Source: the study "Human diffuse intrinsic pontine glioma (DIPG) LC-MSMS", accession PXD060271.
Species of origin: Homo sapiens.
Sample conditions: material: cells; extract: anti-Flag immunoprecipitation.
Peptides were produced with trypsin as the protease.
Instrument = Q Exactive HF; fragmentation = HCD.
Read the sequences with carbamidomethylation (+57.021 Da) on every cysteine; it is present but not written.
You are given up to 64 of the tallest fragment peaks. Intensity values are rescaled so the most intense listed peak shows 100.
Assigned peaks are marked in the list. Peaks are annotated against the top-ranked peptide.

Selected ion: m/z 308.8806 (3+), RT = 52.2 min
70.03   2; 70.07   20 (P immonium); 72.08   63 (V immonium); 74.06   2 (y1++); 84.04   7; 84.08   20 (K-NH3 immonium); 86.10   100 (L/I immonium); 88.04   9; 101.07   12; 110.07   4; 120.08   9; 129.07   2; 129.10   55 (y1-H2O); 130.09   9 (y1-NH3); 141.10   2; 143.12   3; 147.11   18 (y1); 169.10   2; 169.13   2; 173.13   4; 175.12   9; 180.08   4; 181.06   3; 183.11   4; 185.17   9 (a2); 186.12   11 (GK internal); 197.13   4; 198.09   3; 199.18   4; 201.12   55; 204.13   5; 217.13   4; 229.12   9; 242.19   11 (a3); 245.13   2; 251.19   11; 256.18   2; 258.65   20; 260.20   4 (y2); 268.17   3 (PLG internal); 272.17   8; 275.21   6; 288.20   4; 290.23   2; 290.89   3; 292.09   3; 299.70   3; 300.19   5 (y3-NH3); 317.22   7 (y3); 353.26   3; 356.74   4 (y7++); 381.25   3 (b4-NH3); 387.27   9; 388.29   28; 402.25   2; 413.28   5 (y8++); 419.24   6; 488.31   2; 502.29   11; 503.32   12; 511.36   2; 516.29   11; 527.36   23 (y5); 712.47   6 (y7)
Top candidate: VLGKPLGLK - very high, 99%
Formula: C44H81N11O10
Theoretical neutral mass: 923.6168 Da
Precursor error: +3.4 ppm
Cleavages seen: 6 of 8
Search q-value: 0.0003
Protein: Probable ATP-dependent RNA helicase DDX49 (DDX49, Q9Y6V7)
Protein positions: 92-100
Residues the ladder does not order: G3-K4, P5-L6